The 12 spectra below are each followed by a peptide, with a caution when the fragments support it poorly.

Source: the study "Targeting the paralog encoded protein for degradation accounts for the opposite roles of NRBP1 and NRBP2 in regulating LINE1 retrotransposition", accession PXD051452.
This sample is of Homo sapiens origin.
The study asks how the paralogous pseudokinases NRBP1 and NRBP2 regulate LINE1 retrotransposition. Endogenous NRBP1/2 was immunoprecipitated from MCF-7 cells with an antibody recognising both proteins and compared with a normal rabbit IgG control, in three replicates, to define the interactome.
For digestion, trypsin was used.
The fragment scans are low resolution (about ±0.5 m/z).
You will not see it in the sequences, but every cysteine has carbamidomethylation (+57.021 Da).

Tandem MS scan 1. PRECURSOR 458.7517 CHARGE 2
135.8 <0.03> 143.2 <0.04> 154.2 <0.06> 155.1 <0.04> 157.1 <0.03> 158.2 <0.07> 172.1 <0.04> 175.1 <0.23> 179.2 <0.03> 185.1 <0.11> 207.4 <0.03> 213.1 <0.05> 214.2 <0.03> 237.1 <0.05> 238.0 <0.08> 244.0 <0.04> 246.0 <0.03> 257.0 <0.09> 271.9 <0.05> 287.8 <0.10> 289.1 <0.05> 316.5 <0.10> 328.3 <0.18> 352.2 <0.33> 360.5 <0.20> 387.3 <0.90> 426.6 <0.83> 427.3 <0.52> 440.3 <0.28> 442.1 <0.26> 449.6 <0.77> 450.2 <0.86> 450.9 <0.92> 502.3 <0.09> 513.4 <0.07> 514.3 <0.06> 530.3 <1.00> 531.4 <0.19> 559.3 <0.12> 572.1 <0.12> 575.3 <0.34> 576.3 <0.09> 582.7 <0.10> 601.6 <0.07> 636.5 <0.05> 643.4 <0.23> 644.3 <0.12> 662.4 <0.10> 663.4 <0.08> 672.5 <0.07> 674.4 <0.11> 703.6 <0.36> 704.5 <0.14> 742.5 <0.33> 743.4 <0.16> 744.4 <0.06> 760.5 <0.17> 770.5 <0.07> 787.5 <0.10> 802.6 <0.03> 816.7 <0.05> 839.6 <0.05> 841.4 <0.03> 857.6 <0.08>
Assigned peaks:
* 175.1 = y1
* 387.3 = y3
* 502.3 = y4
* 703.6 = y6
* 352.2 = y6²⁺
* 760.5 = y7
* 328.3 = b3
* 530.3 = b5
* 643.4 = b6
* 742.5 = b7
* 157.1 = y1-H2O
* 158.2 = y1-NH3
* 513.4 = b5-NH3
* 450.2 = precursor-H2O²⁺
* 531.4 = b5 M+1
* 644.3 = b6 M+1
* 704.5 = y6 M+1
* 743.4 = b7 M+1
Candidate sequences:
1. RGNSDIVR 0.99
Mods: none; Protein's organism: Homo sapiens; Residues whose order the peaks leave open: none

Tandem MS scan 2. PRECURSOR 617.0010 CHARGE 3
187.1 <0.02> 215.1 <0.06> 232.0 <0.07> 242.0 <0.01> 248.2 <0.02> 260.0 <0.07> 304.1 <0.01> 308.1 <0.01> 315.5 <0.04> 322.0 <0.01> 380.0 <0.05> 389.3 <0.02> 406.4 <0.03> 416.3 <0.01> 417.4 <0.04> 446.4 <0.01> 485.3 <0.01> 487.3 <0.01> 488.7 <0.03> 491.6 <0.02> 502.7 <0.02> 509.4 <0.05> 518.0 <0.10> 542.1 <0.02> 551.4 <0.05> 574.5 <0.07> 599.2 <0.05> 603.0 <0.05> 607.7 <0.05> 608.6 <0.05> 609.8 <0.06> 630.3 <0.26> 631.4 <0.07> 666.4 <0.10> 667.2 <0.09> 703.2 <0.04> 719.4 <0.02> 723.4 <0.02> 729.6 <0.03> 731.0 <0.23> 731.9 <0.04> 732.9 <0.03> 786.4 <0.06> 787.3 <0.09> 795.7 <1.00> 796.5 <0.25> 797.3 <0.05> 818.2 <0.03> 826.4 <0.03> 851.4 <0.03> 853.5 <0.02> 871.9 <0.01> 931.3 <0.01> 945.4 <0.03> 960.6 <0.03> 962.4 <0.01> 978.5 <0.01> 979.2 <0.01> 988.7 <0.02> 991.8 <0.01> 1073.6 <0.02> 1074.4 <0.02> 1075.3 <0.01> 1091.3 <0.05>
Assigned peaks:
* 630.3 = y6
* 574.5 = y10²⁺
* 609.8 = y11²⁺
* 666.4 = y12²⁺
* 731.0 = y13²⁺
* 795.7 = y14²⁺
* 260.0 = b2
* 1091.3 = b9
* 232.0 = a2
* 518.0 = y9²⁺ or b4
* 787.3 = a7 or y14-NH3²⁺
* 631.4 = y6 M+1
Candidate sequences:
1. CVEELALYLKPLSSAR 0.99
Mods: only the fixed ones; Protein's organism: Homo sapiens; Residues whose order the peaks leave open: C1-V2, L7-L9, P11-R16

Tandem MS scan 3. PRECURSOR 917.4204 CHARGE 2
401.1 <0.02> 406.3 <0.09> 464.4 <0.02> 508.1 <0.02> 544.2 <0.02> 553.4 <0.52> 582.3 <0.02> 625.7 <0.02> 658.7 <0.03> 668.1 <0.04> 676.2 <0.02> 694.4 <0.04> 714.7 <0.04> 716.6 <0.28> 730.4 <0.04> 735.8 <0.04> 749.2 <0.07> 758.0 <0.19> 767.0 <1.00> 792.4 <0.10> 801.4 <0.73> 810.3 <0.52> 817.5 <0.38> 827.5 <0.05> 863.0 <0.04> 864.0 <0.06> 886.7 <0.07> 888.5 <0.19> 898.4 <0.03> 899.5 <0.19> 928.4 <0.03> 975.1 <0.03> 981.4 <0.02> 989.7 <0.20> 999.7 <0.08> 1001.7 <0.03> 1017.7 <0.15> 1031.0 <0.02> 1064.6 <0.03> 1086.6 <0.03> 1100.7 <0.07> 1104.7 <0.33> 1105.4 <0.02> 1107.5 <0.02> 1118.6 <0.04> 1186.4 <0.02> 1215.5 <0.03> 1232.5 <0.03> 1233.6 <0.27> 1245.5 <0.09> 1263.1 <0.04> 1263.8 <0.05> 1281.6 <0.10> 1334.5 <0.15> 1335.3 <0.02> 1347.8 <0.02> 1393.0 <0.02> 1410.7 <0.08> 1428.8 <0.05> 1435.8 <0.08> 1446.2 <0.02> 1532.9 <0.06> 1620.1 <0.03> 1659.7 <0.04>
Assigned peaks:
* 888.5 = y7
* 1017.7 = y8
* 1104.7 = y9
* 730.4 = b6
* 817.5 = b7
* 1659.7 = b14
* 999.7 = y8-H2O
* 1086.6 = y9-H2O
* 928.4 = b8-H2O
Candidate sequences:
1. CDEIPDSEPILEFNR 0.90
Mods: only the fixed ones; Protein's organism: Homo sapiens; Residues whose order the peaks leave open: C1-D6, P9-N14

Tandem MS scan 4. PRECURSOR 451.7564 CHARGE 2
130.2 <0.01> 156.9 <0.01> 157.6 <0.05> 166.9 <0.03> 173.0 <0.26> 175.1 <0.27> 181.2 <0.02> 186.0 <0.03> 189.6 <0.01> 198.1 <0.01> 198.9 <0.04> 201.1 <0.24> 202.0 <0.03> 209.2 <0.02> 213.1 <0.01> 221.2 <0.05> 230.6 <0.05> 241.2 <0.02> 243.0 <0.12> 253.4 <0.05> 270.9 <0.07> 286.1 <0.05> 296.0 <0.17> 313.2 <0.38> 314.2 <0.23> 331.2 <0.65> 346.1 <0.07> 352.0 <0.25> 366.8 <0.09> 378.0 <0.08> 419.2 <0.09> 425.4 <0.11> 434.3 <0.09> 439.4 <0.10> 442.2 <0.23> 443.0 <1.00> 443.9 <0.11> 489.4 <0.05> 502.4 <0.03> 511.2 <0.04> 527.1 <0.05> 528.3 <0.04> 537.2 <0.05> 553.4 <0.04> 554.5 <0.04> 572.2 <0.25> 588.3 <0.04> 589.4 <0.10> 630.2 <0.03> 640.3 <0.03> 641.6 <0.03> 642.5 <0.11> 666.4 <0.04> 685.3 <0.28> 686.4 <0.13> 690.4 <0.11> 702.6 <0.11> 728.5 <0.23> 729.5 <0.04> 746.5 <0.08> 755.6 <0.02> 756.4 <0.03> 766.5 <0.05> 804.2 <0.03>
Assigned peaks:
* 175.1 = y1
* 331.2 = y2
* 589.4 = y4
* 201.1 = b2
* 572.2 = b5
* 728.5 = b6
* 313.2 = y2-H2O
* 442.2 = y3-H2O
* 173.0 = a2
* 443.0 = precursor-H2O²⁺
* 729.5 = b6 M+1
Candidate sequences:
1. SLLEERR 0.80
2. another sequence or form 0.20

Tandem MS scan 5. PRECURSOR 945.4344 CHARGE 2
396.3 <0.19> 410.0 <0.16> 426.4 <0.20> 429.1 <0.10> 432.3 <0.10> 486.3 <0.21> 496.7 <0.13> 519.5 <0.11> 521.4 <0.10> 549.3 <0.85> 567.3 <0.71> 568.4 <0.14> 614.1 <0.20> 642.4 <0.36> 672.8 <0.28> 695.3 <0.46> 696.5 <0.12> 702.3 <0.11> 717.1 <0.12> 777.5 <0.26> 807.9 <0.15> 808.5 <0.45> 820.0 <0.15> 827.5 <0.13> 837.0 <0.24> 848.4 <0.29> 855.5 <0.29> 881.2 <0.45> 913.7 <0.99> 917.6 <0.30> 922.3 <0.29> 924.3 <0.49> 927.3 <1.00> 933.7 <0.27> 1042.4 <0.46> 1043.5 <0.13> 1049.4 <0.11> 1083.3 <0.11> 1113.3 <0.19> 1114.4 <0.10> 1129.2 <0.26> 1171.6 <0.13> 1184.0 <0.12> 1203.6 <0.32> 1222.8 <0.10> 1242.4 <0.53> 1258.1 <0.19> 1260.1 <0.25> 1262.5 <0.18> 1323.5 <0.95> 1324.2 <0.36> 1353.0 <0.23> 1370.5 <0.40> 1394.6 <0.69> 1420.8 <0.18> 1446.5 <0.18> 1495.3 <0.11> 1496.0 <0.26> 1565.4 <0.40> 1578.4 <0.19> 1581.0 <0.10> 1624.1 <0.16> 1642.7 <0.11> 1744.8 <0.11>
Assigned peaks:
* 567.3 = y5
* 695.3 = y6
* 808.5 = y7
* 1042.4 = y9
* 1113.3 = y10
* 1242.4 = y11
* 1370.5 = y12
* 777.5 = b7
* 848.4 = b8
* 1323.5 = b12
* 1394.6 = b13
* 1642.7 = b15
* 568.4 = y5 M+1
* 1043.5 = y9 M+1
* 1114.4 = y10 M+1
Candidate sequences:
1. ASDFVQEASM[Oxidation]LQATM[Oxidation]TK 0.99
Mods: oxidation on M10 and oxidation on M15; Protein's organism: Homo sapiens; Residues whose order the peaks leave open: A1-V5, S9-M10, T14-M15, T16-K17

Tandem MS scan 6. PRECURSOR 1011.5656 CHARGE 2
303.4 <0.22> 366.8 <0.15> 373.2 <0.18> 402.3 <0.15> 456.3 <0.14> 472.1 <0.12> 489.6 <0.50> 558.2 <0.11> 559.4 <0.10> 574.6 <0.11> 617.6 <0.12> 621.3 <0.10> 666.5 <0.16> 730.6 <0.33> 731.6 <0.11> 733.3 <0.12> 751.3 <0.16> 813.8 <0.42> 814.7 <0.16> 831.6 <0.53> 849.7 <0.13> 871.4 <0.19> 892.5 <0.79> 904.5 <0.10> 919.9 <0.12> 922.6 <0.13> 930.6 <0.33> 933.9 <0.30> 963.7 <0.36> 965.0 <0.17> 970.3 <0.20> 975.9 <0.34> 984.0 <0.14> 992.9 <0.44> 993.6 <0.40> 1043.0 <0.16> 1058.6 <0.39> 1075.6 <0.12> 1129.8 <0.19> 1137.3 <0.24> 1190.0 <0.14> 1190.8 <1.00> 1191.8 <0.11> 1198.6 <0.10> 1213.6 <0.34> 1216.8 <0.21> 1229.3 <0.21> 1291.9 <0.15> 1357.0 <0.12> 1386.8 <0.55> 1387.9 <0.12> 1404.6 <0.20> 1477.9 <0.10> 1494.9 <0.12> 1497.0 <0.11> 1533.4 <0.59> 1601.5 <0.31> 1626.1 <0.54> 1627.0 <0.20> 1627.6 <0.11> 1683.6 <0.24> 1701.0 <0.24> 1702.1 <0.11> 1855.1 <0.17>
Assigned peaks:
* 303.4 = y2
* 402.3 = y3
* 489.6 = y4
* 617.6 = y6
* 730.6 = y7
* 621.3 = y11²⁺
* 731.6 = y7 M+1
Candidate sequences:
1. GQQQPLEFVHKIGASVRK 0.70
2. another sequence or form 0.30

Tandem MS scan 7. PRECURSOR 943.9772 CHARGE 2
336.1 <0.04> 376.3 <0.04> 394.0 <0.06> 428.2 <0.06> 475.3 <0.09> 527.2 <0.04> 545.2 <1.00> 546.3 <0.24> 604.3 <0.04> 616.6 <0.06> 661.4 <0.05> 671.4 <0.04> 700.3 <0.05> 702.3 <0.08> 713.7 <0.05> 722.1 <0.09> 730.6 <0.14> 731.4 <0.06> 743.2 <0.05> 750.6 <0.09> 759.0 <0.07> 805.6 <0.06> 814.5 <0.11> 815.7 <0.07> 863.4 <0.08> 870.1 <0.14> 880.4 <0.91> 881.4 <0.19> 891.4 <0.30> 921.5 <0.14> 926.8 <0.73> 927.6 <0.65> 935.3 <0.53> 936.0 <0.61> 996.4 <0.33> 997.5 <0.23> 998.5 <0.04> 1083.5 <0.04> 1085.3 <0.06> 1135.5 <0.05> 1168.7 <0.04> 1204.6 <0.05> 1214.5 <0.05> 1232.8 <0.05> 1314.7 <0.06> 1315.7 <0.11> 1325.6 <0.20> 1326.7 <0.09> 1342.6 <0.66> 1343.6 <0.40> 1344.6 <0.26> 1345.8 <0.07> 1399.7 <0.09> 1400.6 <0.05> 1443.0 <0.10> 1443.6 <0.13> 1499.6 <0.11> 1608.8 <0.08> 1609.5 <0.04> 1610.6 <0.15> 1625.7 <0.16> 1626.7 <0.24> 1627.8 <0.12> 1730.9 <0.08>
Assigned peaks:
* 545.2 = y5
* 996.4 = y10
* 730.6 = y14²⁺
* 759.0 = y15²⁺
* 428.2 = b4
* 891.4 = b8
* 1342.6 = b13
* 1399.7 = b14
* 700.3 = b14²⁺
* 1625.7 = b16
* 527.2 = y5-H2O
* 1135.5 = y11-NH3
* 604.3 = b6-H2O
* 1325.6 = b13-NH3
* 1608.8 = b16-NH3
* 863.4 = a8
* 1314.7 = a13
* 935.3 = precursor-H2O²⁺
* 546.3 = y5 M+1
* 997.5 = y10 M+1
* 1326.7 = b13-NH3 M+1
* 1343.6 = b13 M+1
* 1400.6 = b14 M+1
Candidate sequences:
1. NQQGPPLRGPPAEGPESR 0.90
Mods: none; Protein's organism: Homo sapiens; Residues whose order the peaks leave open: N1-Q3, P5-R8, G9-E13, P15-E16, S17-R18

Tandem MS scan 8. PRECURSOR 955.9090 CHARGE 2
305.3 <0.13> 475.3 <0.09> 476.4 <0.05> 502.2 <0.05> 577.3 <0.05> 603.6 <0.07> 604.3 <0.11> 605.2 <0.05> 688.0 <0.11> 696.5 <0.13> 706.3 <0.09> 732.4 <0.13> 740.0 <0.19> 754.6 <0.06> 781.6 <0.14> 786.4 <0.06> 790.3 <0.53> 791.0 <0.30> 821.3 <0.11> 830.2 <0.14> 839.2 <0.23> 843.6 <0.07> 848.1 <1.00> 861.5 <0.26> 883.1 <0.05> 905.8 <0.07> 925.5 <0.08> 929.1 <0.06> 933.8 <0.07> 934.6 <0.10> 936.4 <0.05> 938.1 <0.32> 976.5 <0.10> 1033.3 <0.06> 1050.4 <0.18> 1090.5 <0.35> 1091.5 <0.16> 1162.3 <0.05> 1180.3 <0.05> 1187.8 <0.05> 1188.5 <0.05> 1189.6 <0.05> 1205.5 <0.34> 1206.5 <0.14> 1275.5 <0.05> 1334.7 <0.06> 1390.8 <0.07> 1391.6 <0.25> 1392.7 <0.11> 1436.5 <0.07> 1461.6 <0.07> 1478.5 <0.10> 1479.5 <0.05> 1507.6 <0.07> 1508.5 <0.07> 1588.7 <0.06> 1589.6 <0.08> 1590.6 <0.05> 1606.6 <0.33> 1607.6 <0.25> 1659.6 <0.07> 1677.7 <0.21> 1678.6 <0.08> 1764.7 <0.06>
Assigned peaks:
* 305.3 = y3
* 475.3 = y5
* 604.3 = y6
* 732.4 = y7
* 861.5 = y8
* 976.5 = y9
* 1090.5 = y10
* 1205.5 = y11
* 1334.7 = y12
* 1391.6 = y13
* 696.5 = y13²⁺
* 1478.5 = y14
* 740.0 = y14²⁺
* 790.3 = y15²⁺
* 848.1 = y16²⁺
* 577.3 = b6
* 706.3 = b7
* 821.3 = b8
* 1050.4 = b10
* 1436.5 = b13
* 1507.6 = b14
* 1606.6 = b15
* 1677.7 = b16
* 1764.7 = b17
* 843.6 = y8-H2O
* 1188.5 = y11-NH3
* 1461.6 = y14-NH3
* 781.6 = y15-H2O²⁺
* 502.2 = b5-H2O
* 1033.3 = b10-NH3
* 1162.3 = b11-NH3
* 1588.7 = b15-H2O
* 1589.6 = b15-NH3
* 1659.6 = b16-H2O
* 605.2 = y6 M+1
* 1091.5 = y10 M+1
* 1206.5 = y11 M+1
* 1392.7 = y13 M+1
* 1479.5 = y14 M+1
* 1508.5 = b14 M+1
* 1590.6 = b15-NH3 M+1
* 1607.6 = b15 M+1
* 1678.6 = b16 M+1
Candidate sequences:
1. TDDTSGEDNDEKEAVASK 0.99
Mods: none; Protein's organism: Homo sapiens; Residues whose order the peaks leave open: T1-D2

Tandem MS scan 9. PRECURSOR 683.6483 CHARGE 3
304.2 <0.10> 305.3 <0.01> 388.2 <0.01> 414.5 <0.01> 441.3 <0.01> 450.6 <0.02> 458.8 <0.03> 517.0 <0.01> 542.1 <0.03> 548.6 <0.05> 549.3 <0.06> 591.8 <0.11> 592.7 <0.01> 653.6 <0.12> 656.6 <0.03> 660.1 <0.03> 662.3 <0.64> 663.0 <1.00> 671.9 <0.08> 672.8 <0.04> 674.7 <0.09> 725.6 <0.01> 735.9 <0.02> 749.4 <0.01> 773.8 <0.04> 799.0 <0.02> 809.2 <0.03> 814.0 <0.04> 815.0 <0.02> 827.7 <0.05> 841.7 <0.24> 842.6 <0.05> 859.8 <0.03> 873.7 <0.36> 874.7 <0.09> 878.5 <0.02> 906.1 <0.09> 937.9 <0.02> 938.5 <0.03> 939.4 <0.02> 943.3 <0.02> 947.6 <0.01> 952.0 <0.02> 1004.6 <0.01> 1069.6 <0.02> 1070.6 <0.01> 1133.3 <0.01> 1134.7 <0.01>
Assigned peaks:
* 304.2 = y2
* 458.8 = y7²⁺
* 591.8 = y14³⁺
* 809.2 = b13²⁺
* 873.7 = b14²⁺
Candidate sequences:
1. M[Oxidation]EEEERLAEQQRAEER 0.90
Mods: oxidation on M1; Protein's organism: Homo sapiens; Residues whose order the peaks leave open: M1-E2, E3-E9, Q10-A13, E15-R16

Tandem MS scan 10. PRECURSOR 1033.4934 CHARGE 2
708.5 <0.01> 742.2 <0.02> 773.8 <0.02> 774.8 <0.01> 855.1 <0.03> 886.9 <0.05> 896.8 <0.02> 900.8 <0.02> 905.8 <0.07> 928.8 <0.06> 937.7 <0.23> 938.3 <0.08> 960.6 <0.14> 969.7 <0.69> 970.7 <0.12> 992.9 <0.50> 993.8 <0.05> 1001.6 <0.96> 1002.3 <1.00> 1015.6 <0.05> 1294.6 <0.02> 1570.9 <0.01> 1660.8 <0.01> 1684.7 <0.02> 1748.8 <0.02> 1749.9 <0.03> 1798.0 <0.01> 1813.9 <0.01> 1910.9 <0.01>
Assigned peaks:
* 960.6 = b15²⁺
Candidate sequences:
1. RPLEM[Oxidation]EQQQAYRPEM[Oxidation]K 0.90
Mods: oxidation on M5 and oxidation on M15; Protein's organism: Homo sapiens; Residues whose order the peaks leave open: R1-M15

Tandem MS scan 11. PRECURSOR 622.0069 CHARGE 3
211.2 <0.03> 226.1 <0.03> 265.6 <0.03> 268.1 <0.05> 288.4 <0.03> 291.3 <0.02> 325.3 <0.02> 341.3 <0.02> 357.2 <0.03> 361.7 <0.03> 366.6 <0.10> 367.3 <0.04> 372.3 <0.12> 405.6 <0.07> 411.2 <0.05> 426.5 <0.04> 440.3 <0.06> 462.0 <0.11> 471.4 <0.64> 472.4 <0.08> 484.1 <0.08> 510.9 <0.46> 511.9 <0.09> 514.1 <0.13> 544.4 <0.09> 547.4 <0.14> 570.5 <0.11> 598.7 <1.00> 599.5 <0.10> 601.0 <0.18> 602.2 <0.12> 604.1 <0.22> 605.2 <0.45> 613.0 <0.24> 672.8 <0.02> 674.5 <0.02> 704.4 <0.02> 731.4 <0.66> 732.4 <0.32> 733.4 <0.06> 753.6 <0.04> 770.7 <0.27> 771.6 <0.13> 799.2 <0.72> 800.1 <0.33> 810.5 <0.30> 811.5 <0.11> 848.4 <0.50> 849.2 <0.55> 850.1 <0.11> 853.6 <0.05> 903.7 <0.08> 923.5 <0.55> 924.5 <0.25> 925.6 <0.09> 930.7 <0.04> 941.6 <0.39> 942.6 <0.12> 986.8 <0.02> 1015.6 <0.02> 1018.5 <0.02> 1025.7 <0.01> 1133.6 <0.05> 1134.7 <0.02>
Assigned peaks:
* 372.3 = y3
* 731.4 = y6
* 941.6 = y8
* 471.4 = y8²⁺
* 770.7 = y14²⁺
* 514.1 = y14³⁺
* 799.2 = y15²⁺
* 848.4 = y16²⁺
* 598.7 = y17³⁺
* 268.1 = b3
* 325.3 = b4
* 810.5 = b9
* 405.6 = b9²⁺
* 923.5 = b10
* 510.9 = b11²⁺
* 1133.6 = b12
* 547.4 = y10-H2O²⁺
* 613.0 = y11-H2O²⁺
* 732.4 = y6 M+1
* 811.5 = b9 M+1
* 942.6 = y8 M+1
* 1134.7 = b12 M+1
Candidate sequences:
1. APVGPVTMGLPLPM[Oxidation]DPKK 0.99
Mods: oxidation on M14; Protein's organism: Homo sapiens; Residues whose order the peaks leave open: P5-G9, P13-D15, P16-K18

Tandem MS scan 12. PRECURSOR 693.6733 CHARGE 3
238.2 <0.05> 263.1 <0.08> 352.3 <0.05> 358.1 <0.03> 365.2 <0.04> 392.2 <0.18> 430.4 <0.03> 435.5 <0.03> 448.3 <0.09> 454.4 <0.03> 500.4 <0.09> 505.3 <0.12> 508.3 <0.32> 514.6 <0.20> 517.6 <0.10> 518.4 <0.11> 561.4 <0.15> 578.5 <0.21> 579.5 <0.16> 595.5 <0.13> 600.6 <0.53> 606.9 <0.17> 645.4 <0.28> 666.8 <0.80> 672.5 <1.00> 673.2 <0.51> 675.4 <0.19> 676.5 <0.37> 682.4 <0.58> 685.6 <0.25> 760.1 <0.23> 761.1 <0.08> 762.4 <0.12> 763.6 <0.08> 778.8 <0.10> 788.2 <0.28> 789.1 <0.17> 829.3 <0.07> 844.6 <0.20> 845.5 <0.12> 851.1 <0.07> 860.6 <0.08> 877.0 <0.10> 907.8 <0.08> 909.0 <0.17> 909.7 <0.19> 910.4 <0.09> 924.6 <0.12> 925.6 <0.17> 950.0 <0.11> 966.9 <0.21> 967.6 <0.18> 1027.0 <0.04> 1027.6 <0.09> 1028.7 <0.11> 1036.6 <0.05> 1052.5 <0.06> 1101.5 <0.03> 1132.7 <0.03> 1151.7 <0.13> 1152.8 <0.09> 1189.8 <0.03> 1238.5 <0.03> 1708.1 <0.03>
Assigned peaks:
* 448.3 = y4
* 561.4 = y5
* 676.5 = y6
* 924.6 = y8
* 1052.5 = y9
* 1189.8 = y10
* 595.5 = y10²⁺
* 788.2 = y13²⁺
* 844.6 = y14²⁺
* 909.0 = y15²⁺
* 263.1 = b2
* 392.2 = b3
* 505.3 = b4
* 762.4 = b6
* 1027.6 = b8
* 514.6 = b8²⁺
* 578.5 = b9²⁺
* 760.1 = b12²⁺
* 430.4 = y4-H2O
* 600.6 = y15-H2O³⁺
* 1238.5 = b10-H2O
* 851.1 = b14-H2O²⁺
* 966.9 = b16²⁺ or y16²⁺
Candidate sequences:
1. FDELKEQHQTM[Oxidation]DISLTK 0.99
Mods: oxidation on M11; Protein's organism: Homo sapiens; Residues whose order the peaks leave open: F1-D2, K5-E6, T10-M11, S14-K17